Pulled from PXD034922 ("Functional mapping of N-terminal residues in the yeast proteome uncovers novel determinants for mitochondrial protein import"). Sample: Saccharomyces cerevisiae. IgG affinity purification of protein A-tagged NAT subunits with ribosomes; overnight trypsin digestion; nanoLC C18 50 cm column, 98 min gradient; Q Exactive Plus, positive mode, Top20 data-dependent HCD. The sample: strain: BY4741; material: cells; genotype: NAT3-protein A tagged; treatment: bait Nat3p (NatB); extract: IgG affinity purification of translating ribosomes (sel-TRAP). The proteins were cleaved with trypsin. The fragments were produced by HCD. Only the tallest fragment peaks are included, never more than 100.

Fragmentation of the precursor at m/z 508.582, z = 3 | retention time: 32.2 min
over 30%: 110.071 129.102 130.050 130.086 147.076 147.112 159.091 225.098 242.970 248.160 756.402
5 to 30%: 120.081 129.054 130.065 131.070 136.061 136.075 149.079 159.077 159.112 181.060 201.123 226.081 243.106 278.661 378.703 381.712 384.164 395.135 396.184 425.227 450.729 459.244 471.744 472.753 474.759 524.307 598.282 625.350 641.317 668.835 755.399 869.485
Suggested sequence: QNWM[Oxidation]VSHTYLTK [98%]
PTMs: oxidation on M4 | Formula: C68H102N18O20S | Theoretical neutral mass: 1522.7238 Da | Share of listed intensity explained: 52% | Bond coverage: 8 of 11 | Source protein: N-terminal acetyltransferase B complex subunit MDM20 (MDM20, Q12387) | Protein positions: 698-709 | Measured neutral mass: 1522.724 Da | Residues whose order the peaks leave open: Q1-N2, W3-M4, Y9-L10
Peak labels: [(110.071, "imm. H"), (129.102, "y1-H2O"), (130.086, "y1-NH3"), (136.075, "imm. Y"), (147.112, "y1"), (159.091, "imm. W"), (225.098, "b2-H2O"), (226.081, "b2-NH3"), (243.106, "b2"), (248.160, "y2"), (381.712, "y6++"), (425.227, "y7++"), (474.759, "y8++"), (524.307, "y4"), (625.350, "y5"), (641.317, "y10++")]